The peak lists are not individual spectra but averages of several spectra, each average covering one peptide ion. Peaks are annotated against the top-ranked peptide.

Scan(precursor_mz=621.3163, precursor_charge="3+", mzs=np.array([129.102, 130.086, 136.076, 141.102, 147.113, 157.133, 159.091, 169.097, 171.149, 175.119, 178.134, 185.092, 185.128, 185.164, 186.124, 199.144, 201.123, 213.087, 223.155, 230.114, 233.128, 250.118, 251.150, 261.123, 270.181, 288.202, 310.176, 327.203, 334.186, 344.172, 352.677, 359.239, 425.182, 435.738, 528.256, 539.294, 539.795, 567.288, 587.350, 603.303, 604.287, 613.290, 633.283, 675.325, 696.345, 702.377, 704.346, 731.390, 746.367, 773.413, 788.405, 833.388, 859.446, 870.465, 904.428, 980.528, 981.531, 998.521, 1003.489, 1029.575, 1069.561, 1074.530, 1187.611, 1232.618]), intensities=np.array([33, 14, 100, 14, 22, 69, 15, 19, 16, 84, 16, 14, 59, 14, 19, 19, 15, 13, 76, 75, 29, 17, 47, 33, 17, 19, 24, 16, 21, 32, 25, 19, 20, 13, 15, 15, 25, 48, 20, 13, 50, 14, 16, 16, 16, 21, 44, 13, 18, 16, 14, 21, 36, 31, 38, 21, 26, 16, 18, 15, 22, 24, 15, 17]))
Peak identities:
136.08 → Imm-Y
175.12 → y1
223.16 → a2
251.15 → b2
352.68 → y6 2+
425.18 → int. NYF
528.26 → b4
567.29 → y5
675.33 → b5
704.35 → y6
788.41 → b6
833.39 → y7
859.45 → b7
904.43 → y8
1003.49 → y9
1074.53 → y10
1187.61 → y11
Candidate: HINYFLAVAEHGSFTR (0.99)
PTMs: none
Formula: C86H124N24O23
Protein: HTH-type transcriptional regulator CynR (cynR, P27111)
Species: Escherichia coli
Stretches of unproven order: H1-I2, N3-Y4, G12-T15

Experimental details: In terms of species, the sample is from Escherichia coli. Which fragmentation method? HCD.